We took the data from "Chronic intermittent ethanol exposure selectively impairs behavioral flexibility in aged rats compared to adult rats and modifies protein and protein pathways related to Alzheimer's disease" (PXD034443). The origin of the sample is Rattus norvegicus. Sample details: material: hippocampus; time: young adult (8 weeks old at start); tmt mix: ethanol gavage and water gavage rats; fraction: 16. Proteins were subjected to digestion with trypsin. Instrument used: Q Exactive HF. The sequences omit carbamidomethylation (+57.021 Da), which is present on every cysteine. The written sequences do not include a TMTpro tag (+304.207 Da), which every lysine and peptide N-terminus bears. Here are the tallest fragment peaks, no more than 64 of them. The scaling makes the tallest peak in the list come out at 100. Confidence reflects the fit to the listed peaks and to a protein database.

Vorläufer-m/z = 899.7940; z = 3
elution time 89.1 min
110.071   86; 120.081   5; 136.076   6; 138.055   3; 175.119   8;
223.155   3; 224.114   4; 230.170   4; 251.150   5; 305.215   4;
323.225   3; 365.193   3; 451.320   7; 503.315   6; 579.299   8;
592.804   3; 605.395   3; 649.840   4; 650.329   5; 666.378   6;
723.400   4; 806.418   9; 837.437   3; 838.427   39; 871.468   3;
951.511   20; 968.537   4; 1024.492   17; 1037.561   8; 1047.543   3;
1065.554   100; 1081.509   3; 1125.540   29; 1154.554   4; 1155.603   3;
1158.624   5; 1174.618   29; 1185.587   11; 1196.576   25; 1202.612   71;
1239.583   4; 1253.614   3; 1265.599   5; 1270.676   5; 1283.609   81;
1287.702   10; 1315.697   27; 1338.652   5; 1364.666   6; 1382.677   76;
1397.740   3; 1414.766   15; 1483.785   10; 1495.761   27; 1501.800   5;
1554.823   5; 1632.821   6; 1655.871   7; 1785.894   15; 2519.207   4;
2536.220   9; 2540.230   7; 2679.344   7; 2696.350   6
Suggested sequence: PTYGDLNHLVSATMSGVTTCLR
Probability correct: 0.99
Modified residues: only the fixed ones
Formula: C109[13C]7H190N30[15N]2O37S2
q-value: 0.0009
Cleavage: one end was not made by the enzyme
Stretches of unproven order: P1-T2, M14-S15, G16-V17, T18-L21
Labelled peaks: imm H (110.07); imm Y (136.08); y1 (175.12); internal-HL-CO (223.16); internal-HL (251.15); intact tag (305.22); internal-LNH (365.19); b2 (503.32); b8-H2O++ (592.80); b9-NH3++ (649.84); y5 (650.33); b3 (666.38); b4 (723.40); y7 (806.42); b5 (838.43); b6 (951.51); y9 (1024.49); a7 (1037.56); b7-H2O (1047.54); b7 (1065.55); y10 (1125.54); a8 (1174.62); b8-NH3 (1185.59); y11 (1196.58); b8 (1202.61); b21-NH3++ (1253.61); y12-H2O (1265.60); y12 (1283.61); a9 (1287.70); b9 (1315.70); y13-H2O (1364.67); y13 (1382.68); b10-NH3 (1397.74); b10 (1414.77); b11-H2O (1483.79); y14 (1495.76); b11 (1501.80); b12-H2O (1554.82); y15 (1632.82); b13-H2O (1655.87)